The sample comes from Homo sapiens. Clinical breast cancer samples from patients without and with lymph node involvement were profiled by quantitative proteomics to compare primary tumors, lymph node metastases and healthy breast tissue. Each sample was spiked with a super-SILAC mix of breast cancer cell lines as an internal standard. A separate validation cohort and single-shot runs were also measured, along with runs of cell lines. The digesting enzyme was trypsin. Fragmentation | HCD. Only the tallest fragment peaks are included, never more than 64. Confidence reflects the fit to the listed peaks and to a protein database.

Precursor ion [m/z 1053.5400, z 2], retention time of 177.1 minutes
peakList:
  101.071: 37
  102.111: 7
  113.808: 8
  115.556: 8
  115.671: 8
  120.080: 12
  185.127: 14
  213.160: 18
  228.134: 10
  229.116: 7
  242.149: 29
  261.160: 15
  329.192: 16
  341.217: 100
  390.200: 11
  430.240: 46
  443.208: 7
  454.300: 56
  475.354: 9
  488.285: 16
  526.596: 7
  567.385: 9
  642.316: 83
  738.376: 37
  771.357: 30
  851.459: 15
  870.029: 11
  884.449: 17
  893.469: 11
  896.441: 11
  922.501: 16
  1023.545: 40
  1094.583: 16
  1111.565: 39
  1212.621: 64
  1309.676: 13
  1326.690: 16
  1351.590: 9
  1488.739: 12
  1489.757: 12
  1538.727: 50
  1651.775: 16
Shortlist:
1. FLEVQYLTGGLIEPDTPGR isolated at M+1: 0.45
2. FLEVQ[Deamidated]YLTGGLIEPDTPGR: 0.45
Source protein: Plectin (PLEC, Q15149)
Precursor neutral mass: 2105.065 Da (M+1 peak)
Fragment annotation for the first candidate:
m/z 101.071: immonium Q
m/z 120.080: immonium F
m/z 228.134: internal GGL
m/z 261.160: b2
m/z 329.192: y3
m/z 341.217: internal GGLI
m/z 390.200: b3
m/z 430.240: y4
m/z 642.316: y6
m/z 771.357: y7
m/z 884.449: y8
m/z 893.469: b7
m/z 1111.565: y11
m/z 1212.621: y12
m/z 1488.739: y14